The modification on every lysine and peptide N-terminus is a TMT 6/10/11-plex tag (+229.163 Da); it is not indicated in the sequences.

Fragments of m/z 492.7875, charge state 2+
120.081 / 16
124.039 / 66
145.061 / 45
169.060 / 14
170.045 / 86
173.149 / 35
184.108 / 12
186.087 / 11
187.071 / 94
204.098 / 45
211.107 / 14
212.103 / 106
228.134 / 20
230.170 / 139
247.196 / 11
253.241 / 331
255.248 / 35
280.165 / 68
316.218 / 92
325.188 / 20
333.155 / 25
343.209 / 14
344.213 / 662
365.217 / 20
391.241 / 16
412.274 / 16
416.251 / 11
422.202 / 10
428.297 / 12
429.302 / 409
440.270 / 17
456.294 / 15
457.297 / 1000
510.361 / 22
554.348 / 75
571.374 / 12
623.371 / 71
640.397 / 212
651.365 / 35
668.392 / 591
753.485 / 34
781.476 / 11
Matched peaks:
204.098  y2
344.213  b1
457.297  b2
554.348  b3
668.392  b4
781.476  b5
186.087  y2-H2O
187.071  y2-NH3
440.270  b2-NH3
651.365  b4-NH3
316.218  a1
429.302  a2
640.397  a4
753.485  a5
184.108  int(PN-CO)
212.103  int(PN)
228.134  int(NL)
325.188  int(IPN)
230.170  tag ion
Potential peptides:
#1 NIPNLGQ, 55%
#2 other, 45%

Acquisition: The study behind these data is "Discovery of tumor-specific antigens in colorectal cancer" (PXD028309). The sample is from Homo sapiens. Conditions of this sample: material: colon tissue (tumor and matched normal adjacent tissue); clinical group: colorectal cancer patient; extract: MHC class I immunoprecipitation (W6/32); tmt channels: normal adjacent tissue (126) and tumor (127N). The proteins underwent trypsin digestion. Data were collected on Orbitrap Exploris 480.